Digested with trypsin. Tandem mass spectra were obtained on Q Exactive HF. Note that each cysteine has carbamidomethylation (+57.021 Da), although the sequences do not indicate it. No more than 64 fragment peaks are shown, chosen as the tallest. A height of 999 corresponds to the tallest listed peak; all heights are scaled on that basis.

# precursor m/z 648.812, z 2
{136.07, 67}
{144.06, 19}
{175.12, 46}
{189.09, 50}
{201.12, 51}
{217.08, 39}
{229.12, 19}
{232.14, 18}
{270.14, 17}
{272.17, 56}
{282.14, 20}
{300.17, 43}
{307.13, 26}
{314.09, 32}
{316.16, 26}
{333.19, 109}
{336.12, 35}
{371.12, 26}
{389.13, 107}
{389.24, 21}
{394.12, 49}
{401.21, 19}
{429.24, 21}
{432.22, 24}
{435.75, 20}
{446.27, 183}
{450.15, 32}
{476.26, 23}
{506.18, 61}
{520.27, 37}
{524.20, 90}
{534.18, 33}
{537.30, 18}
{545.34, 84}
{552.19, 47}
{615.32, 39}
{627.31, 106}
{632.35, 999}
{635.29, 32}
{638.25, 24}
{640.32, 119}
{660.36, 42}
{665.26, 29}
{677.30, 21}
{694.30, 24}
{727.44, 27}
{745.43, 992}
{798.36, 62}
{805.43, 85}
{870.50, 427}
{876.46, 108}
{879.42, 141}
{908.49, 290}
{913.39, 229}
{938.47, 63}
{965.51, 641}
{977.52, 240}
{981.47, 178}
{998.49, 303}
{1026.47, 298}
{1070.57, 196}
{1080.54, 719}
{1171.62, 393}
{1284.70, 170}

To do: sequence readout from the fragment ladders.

Neutral precursor mass: 1295.609 Da, from m/z 648.812 at charge 2+.

y fragments, read from the C-terminus, starting with one water and one proton (19.018):
y1 175.12: +156.10 = R
y2 232.14: +57.02 = G
y3 333.19: +101.05 = T
y4 446.27: +113.08 = L/I
y5 632.35: +186.08 = W
y6 745.43: +113.08 = L/I
y7 908.49: +163.06 = Y
y8 965.51: +57.02 = G
y9 1080.54: +115.03 = D
Delta mass, final y ion to intact peptide (MH+): 216.08 = tentatively D + T, or E + S, order unknown

b series, read from the N-terminus, starting from a proton (1.007):
b2 217.08: +216.07 = tentatively D + T, or E + S, order unknown
b4 389.13: +172.05 = tentatively D + G, order unknown
b5 552.19: +163.06 = Y

These steps get as far as <gap 216.07>DGYLWLTGR, leaving the gaps open. Read L as L or I.

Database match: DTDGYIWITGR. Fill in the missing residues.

216.07: DT, 216.075 by calculation
The peptide's calculated mass is 1295.615 Da.

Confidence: very high, 99%
Fragment assignments: imm(Y) 136.07, y1 175.12, a2 189.09, b2 217.08, y2 232.14, internal IW 300.17, b3-H2O 314.09, y3-NH3 316.16, y3 333.19, internal DGY 336.12, b4-H2O 371.12, b4 389.13, y4-NH3 429.24, y4 446.27, a5 524.20, b5-H2O 534.18, b5 552.19, y5-NH3 615.32, y5 632.35, y6 745.43, y7 908.49, y8 965.51, y9 1080.54